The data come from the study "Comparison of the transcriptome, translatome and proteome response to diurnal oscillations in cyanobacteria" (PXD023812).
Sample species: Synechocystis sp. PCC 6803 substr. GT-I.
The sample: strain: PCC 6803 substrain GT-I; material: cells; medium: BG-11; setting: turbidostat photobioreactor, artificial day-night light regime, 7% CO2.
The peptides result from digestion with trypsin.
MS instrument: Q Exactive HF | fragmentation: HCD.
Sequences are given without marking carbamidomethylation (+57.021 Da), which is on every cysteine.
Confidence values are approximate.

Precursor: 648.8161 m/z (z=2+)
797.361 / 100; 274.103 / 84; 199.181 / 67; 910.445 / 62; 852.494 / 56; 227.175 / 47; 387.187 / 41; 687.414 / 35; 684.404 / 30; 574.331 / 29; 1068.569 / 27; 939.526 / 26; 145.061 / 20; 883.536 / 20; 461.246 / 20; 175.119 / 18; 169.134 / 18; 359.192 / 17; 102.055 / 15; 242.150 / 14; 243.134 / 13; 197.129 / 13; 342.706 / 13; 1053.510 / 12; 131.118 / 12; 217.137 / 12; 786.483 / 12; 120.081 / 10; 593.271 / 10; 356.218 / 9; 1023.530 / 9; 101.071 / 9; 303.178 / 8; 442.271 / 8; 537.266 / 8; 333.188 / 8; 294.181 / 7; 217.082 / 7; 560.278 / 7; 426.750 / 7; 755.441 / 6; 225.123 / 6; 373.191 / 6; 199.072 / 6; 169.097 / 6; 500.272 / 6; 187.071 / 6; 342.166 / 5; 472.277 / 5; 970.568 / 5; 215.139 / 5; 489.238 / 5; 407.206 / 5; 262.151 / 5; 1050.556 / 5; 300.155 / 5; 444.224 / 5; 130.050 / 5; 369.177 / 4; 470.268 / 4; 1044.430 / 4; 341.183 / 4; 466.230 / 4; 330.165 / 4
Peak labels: 102.055 is Imm-E | 120.081 is Imm-F | 145.061 is b2+ | 175.119 is y1+ | 274.103 is b3+ | 300.155 is int(GEI) | 356.218 is int(EII) | 359.192 is a4+ | 369.177 is b4-H2O+ | 387.187 is b4+ | 407.206 is y3+ | 472.277 is a5+ | 500.272 is b5+ | 593.271 is y5+ | 797.361 is y7+ | 910.445 is y8+ | 1023.530 is y9+
Top hit: SGEIIFGGETMR
Posterior probability: 99%
Mods: none
Chemical formula: C55H89N15O19S
Bond coverage: 7 of 11
Source protein: Photosystem II CP43 reaction center protein (psbC, P09193)
Species: Synechocystis sp.
Neutral mass: 1295.618 Da
Termini: one end was not made by the enzyme
Order not fixed by the main ion series: S1-G2, F6-G7, G8-E9, T10-M11